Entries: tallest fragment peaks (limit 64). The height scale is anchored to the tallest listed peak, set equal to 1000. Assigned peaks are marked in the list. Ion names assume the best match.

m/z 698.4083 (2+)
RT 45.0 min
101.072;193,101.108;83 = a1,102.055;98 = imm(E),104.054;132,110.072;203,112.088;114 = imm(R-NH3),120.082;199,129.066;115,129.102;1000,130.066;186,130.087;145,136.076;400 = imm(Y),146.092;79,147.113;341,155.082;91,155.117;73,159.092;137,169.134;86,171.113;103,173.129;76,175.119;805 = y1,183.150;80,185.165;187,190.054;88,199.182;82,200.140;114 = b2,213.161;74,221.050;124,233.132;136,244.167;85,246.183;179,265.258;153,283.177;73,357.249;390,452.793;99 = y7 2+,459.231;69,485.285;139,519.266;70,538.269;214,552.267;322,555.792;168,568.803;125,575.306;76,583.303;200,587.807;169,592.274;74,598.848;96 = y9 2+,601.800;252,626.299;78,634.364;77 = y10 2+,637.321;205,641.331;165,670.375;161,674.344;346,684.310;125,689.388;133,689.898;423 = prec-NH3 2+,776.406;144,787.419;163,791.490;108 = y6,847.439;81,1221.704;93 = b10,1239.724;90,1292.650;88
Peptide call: KAYELALYLRR
Confidence: 99%
Runners-up: nothing close
Molecular formula: C65H106N18O16 | Theoretical neutral mass: 1394.8034 Da | Precursor error: -1.0 ppm | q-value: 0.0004 | Protein: Isoform IIb of Profilin-2 (PFN2, P35080-2) | Residues: 127-137 | Neutral mass: 1394.802 Da

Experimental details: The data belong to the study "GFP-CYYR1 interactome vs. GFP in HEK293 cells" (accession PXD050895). The sample analysed here came from Homo sapiens. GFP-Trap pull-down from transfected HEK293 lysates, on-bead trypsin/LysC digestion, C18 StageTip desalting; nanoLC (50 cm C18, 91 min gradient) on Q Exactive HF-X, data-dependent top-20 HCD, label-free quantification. Conditions of this sample: strain: HEK293; material: cell lysate; extract: GFP-Trap affinity pull-down. Proteins were digested with trypsin. Fragmentation was carried out by HCD, with Q Exactive HF-X as the instrument.